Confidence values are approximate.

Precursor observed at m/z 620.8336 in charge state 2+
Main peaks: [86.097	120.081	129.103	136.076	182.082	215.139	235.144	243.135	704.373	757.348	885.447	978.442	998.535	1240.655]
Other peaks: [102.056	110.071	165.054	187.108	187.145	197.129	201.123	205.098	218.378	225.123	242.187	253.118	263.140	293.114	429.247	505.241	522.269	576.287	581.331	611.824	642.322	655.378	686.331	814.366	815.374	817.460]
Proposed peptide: ELIKDGKFGAY
Conf.: 99%
PTMs: none
Formula: C58H89N13O17
Mass error: +2.2 ppm
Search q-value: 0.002
From protein: D-aminoacyl-tRNA deacylase 1 (DTD1, Q8TEA8)
Taxon: Homo sapiens
Observed mass: 1239.653 Da
Annotation: 86.10: imm(L/I), 102.06: a1, 120.08: imm(F), 136.08: imm(Y), 182.08: y1, 205.10: internal FG, 215.14: a2, 225.12: b2-H2O, 242.19: internal IK, 243.14: b2, 253.12: y2, 429.25: internal KDGK, 581.33: b5-H2O, 611.82: parent-H2O^2, 642.32: y6, 757.35: y7, 885.45: y8, 998.54: y9, 1240.66: parent

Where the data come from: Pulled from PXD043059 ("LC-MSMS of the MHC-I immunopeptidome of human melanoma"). The origin of the sample is Homo sapiens. Experimental condition: extract: MHC class I immunoprecipitated peptides. The spectra come from peptides that were not subjected to protease digestion. Instrument of acquisition: orbitrap.